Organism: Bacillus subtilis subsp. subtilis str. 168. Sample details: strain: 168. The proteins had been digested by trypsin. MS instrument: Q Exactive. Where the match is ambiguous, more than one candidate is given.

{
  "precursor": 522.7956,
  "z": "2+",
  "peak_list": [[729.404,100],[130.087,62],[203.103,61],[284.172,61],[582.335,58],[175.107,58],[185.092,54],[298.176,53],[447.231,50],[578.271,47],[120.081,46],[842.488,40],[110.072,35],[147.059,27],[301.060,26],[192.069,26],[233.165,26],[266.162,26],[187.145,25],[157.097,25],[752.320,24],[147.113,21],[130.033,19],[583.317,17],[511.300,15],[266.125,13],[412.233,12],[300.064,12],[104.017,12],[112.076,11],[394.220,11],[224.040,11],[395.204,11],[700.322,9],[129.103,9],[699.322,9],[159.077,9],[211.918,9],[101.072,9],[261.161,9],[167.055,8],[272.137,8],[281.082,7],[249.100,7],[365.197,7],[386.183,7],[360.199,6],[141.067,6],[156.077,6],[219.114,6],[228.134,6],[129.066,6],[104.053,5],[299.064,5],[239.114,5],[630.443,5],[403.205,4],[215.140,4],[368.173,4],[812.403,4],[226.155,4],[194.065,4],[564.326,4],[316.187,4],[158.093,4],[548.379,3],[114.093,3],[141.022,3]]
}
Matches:
1. TTIFAVQHK [99%]
Bonds covered: 7 of 8 | Organism: Bacillus subtilis | Residues the ladder does not order: none
Peak annotations:
- 101.072: imm. Q
- 110.072: imm. H
- 120.081: imm. F
- 129.103: y1-18
- 130.087: y1-17
- 147.113: y1
- 175.107: a2
- 185.092: b2-18
- 187.145: int. TI-28
- 203.103: b2
- 215.140: int. TI
- 219.114: int. FA
- 228.134: int. VQ
- 233.165: int. IF-28
- 261.161: int. IF
- 266.125: int. QH
- 266.162: y2-18
- 284.172: y2
- 298.176: b3-18
- 316.187: b3
- 394.220: y3-18
- 395.204: y3-17
- 412.233: y3
- 511.300: y4
- 582.335: y5
- 729.404: y6
- 842.488: y7